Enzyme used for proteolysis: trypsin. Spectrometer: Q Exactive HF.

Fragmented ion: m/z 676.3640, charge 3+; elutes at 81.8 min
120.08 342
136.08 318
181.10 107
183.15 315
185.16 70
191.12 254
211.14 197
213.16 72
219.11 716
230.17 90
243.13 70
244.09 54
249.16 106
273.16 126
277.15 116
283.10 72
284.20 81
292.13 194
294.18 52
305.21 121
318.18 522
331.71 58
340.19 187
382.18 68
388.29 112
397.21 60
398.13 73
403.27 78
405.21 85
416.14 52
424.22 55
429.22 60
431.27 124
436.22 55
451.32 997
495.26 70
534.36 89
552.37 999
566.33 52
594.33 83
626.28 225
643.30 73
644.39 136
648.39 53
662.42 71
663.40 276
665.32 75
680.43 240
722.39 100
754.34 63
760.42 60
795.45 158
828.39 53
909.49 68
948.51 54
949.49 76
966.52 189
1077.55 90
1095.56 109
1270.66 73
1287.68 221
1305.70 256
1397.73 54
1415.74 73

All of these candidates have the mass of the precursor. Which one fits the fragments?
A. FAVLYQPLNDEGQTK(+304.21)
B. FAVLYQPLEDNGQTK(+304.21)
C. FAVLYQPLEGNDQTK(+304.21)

Option C. Matched b and y ions by option: 10 for A, 11 for B and 13 for C.

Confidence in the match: 99%
Fragment matches:
ion	m/z
imm(F)	120.08
imm(Y)	136.08
internal PL-28	183.15
internal VL-28	185.16
a2	191.12
internal PL	211.14
internal VL	213.16
b2	219.11
internal LE	243.13
internal DQ	244.09
internal LY-28	249.16
internal LY	277.15
internal AVL	284.20
internal YQ	292.13
intact tag	305.21
b3	318.18
y3-18^2	331.71
internal PLE	340.19
internal PLEG	397.21
a4	403.27
internal LYQ	405.21
internal EGND	416.14
b4	431.27
y1	451.32
y2-18	534.36
y2	552.37
a5	566.33
b5	594.33
internal PLEGND	626.28
y3-18	662.42
y3-17	663.40
y3	680.43
b6	722.39
y4	795.45
y5	909.49
y6-18	948.51
y6-17	949.49
y6	966.52
y7-18	1077.55
y7	1095.56
y9-18	1287.68
y9	1305.70
y10-18	1415.74